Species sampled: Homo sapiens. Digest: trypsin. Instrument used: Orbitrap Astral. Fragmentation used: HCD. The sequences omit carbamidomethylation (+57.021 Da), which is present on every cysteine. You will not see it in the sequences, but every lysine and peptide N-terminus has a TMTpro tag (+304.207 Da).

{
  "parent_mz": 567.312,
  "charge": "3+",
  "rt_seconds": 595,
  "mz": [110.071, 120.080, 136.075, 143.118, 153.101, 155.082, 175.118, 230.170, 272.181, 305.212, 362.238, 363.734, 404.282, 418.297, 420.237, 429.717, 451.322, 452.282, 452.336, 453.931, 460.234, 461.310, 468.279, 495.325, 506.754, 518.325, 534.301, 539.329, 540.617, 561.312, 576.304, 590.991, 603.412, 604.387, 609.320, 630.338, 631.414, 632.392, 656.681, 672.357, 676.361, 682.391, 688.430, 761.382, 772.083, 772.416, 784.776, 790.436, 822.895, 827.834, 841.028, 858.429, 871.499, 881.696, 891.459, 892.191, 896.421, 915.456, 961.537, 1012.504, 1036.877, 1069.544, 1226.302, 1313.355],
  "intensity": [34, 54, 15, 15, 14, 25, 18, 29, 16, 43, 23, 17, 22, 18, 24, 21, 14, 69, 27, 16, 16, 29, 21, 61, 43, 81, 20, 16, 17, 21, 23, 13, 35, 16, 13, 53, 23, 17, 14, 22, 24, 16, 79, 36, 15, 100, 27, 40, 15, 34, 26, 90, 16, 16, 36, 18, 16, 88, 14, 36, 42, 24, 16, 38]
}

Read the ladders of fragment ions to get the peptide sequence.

Neutral mass 1698.914 Da (precursor m/z 567.312, 3+).

Starting from water plus a proton (19.018), the y series reads from the C-terminus:
y1 175.118: +156.100 = R
y(n) 460.234: +285.116 = a gap (residues unknown)
y(n) 630.338: +170.104 = possibly A + V, or G + L/I (order not shown)
y(n) 761.382: +131.044 = M
y(n) 858.429: +97.047 = P
y(n) 915.456: +57.027 = G
y(n) 1012.504: +97.048 = P
y(n) 1069.544: +57.040 = G
Last y ion to whole peptide (MH+): 630.38 = a gap (residues unknown)

Reading the b ions from the N-terminus, with a proton (1.007) as the start:
b1 362.238: +361.231 = G with the terminal +304.21
b2 461.310: +99.072 = V
b3 518.325: +57.015 = G
b4 631.414: +113.089 = L/I
b5 688.430: +57.016 = G

These singly charged ions give only part of the sequence: GVGLGPGPM{170.104}{285.116}R. Mass does not tell L from I, so L stands for either.

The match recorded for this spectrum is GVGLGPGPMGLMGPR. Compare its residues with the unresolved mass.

Gap 170.104 -> GL (170.106)
Gap 285.116 -> MGP (285.115)
Total: 1698.923 Da calculated, 1698.914 Da from the precursor.

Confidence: confident
Ion assignments:
m/z 175.118: y1
m/z 305.212: cleaved tag
m/z 362.238: b1
m/z 429.717: y8^2
m/z 460.234: y4
m/z 461.310: b2
m/z 506.754: y10^2
m/z 518.325: b3
m/z 561.312: p-18^3
m/z 603.412: a4
m/z 630.338: y6
m/z 631.414: b4
m/z 688.430: b5
m/z 761.382: y7
m/z 858.429: y8
m/z 915.456: y9
m/z 1012.504: y10
m/z 1069.544: y11